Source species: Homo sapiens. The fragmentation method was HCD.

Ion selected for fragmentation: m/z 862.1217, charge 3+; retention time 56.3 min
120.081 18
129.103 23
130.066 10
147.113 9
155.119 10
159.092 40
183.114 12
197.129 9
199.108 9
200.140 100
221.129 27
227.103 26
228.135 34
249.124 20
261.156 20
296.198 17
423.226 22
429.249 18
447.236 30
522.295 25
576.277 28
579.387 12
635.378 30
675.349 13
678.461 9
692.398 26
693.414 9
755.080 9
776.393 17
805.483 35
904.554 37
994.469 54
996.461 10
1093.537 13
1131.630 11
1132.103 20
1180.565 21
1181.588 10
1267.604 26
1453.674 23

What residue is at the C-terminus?
Lysine, i.e. K.

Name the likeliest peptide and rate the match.
NIPEPVVIGIVWSSVMSTVEWNK (confidence 99%)

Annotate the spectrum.
y1 +K 147.11, y2 +N 261.16, y3 +W 447.24, y4 +E 576.28, y5 +V 675.35, y6 +T 776.39, y8 +MS 994.47, y9 +V 1093.54, y10 +S 1180.57, y11 +S 1267.60, y12 +W 1453.67, b2 +NI 228.14, y1-H2O 129.10, a2 200.14, internal-PV 197.13, internal-PE-CO 199.11, internal-PE 227.10, internal-PVV 296.20, internal-PEPV 423.23, internal-PEPVV 522.30, internal-PVVIGI 579.39, internal-PEPVVI 635.38, imm W 159.09

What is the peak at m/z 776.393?
The ion y6 accounts for m/z 776.393: the last 6 residues (TVEWNK), charge 1+.

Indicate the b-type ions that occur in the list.
b2.

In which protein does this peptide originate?
eIF5-mimic protein 2 (BZW1, Q7L1Q6), residues 286 to 308.